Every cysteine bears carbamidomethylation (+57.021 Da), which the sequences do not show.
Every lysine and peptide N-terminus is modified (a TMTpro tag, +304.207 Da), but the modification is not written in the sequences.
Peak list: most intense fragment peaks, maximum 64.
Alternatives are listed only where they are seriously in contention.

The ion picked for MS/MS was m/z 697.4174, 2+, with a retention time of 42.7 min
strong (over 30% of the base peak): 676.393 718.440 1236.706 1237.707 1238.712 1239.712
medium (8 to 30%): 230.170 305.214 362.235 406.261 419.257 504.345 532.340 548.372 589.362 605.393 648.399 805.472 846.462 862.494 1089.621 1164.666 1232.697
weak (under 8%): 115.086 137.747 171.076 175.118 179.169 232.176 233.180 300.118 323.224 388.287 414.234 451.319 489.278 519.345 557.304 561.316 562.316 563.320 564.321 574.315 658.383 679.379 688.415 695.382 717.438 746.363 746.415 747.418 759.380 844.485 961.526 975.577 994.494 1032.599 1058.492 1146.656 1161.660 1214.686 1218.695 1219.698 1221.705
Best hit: GGLGSP[+15.9949]GPK
Conf.: 90%
PTMs: oxidation on P6; Elemental formula: C49[13C]14H106N12[15N]4O18; Theoretical neutral mass: 1392.8222 Da; Error: -1.4 ppm; Explained intensity: 49%; Bond coverage: 8 of 8; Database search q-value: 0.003
Annotated peaks: internal-P[+15.9949]G 171.076; whole tag 305.214; b1 362.235; b2 419.257; y1 451.319; a3 504.345; b3 532.340; y2 548.372; b4 589.362; y3 605.393; a5 648.399; b5-H2O 658.383; b5 676.393; prec-H2O^2+ 688.415; y4 718.440; y5 805.472; y6-H2O 844.485; b7 846.462; y6 862.494; y7 975.577; y8 1032.599

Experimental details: Taxon: Homo sapiens. Proteins were digested with trypsin. Instrument and fragmentation method: Orbitrap Exploris 480, HCD.